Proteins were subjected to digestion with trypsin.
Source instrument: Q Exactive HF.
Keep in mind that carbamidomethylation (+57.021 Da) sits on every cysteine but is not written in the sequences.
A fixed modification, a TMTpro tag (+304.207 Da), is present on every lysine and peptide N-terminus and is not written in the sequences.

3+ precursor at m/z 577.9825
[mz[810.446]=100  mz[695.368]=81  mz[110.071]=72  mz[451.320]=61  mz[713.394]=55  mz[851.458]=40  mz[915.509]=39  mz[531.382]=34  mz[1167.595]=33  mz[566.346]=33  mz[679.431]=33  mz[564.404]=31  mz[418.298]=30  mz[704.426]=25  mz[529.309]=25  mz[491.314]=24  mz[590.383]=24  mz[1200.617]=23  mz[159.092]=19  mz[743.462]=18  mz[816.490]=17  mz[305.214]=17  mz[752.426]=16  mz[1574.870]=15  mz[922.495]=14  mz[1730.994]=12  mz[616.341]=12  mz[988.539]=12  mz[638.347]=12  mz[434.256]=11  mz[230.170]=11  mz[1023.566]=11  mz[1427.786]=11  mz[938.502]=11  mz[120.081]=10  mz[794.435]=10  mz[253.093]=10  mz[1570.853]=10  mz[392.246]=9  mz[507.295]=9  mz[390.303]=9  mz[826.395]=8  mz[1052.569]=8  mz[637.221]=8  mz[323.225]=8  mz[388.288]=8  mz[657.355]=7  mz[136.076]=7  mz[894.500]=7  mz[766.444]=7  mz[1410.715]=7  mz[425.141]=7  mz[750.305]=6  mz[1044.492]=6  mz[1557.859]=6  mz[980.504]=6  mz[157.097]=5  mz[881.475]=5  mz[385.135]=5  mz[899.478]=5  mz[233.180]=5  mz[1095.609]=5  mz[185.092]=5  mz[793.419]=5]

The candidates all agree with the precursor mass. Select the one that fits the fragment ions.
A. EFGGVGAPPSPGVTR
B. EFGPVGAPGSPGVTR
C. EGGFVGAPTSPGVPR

A. Count of matched b and y ions: 11 for A, 4 for B and 9 for C.

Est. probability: 99%
Peak annotations: 120.081 (immonium F) | 305.214 (tag ion) | 434.256 (b1) | 529.309 (y5) | 616.341 (y6) | 638.347 (b3) | 695.368 (b4) | 713.394 (y7) | 766.444 (a5) | 793.419 (y8-NH3) | 794.435 (b5) | 810.446 (y8) | 851.458 (b6) | 894.500 (a7) | 922.495 (b7) | 938.502 (y10)